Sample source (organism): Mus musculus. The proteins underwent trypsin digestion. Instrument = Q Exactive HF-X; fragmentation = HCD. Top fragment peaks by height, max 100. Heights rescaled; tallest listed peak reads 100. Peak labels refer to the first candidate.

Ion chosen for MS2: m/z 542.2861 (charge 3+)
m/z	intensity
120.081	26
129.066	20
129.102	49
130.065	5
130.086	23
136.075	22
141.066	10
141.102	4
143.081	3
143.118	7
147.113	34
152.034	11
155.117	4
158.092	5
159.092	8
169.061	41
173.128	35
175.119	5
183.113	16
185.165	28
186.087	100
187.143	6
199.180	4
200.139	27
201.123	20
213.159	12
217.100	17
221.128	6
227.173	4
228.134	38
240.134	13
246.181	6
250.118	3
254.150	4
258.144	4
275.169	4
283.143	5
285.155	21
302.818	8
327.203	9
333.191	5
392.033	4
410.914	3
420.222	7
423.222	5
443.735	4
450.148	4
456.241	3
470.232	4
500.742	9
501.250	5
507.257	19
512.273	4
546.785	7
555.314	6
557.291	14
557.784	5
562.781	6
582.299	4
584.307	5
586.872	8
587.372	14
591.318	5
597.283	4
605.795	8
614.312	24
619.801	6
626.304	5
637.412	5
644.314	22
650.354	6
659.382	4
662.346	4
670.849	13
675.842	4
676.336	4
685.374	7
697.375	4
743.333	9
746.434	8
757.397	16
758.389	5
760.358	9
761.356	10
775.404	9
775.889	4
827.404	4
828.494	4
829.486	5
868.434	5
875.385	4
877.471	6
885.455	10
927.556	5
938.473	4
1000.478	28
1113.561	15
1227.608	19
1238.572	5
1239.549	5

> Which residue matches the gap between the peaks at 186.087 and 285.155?
For a gap of 99.068, the match is valine (V), with residue mass 99.068.

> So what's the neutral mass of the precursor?
In daltons, 1623.836, from (m/z − 1.00728) × 3.

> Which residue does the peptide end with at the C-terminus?
The residue is lysine (K).

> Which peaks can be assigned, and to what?
- y1-H2O, 129.102
- y1-NH3, 130.086
- y1, 147.113
- a2, 158.092
- Imm-W, 159.092
- b2-NH3, 169.061
- int. VI-CO, 185.165
- b2, 186.087
- int. QV-CO, 200.139
- int. VI, 213.159
- int. QV, 228.134
- b3, 285.155
- int. VIN, 327.203
- y2, 333.191
- y3, 420.222
- int. INLD, 456.241
- y8^2, 500.742
- y4, 507.257
- y9^2, 557.291
- y10-NH3^2, 605.795
- y10^2, 614.312
- y5-H2O, 626.304
- y5, 644.314
- y11^2, 670.849
- y6, 757.397
- y13-H2O^2, 775.404
- y7-NH3, 868.434
- y7, 885.455
- y8, 1000.478
- y9, 1113.561
- y10, 1227.608

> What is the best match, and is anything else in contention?
GQVINLDQLHSSWK
Assignment confidence: very high, 99%

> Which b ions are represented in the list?
b2 and b3.

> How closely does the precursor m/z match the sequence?
A theoretical m/z of 542.2862 puts the error at -0.3 ppm.